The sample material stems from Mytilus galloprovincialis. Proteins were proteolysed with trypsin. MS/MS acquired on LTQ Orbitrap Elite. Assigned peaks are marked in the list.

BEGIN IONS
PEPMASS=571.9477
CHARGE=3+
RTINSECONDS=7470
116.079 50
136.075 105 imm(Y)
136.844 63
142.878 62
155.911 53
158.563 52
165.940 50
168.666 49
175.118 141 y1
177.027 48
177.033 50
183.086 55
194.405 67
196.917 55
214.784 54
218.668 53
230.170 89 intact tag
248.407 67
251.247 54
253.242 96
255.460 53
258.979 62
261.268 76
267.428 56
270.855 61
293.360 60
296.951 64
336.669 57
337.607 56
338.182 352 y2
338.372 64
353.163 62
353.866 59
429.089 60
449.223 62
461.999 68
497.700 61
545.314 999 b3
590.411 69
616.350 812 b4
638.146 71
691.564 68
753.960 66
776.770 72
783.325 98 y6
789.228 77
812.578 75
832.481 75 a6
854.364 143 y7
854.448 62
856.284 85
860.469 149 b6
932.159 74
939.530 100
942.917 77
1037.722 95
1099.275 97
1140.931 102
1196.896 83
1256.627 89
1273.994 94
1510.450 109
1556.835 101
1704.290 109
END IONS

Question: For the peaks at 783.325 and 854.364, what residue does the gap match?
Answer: The residue mass of alanine (A) is 71.037, which matches the gap of 71.039.

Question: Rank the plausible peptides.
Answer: [TMT6plex]-LSDAPFADNTDYR
Certainty: 0.99
Not ruled out: -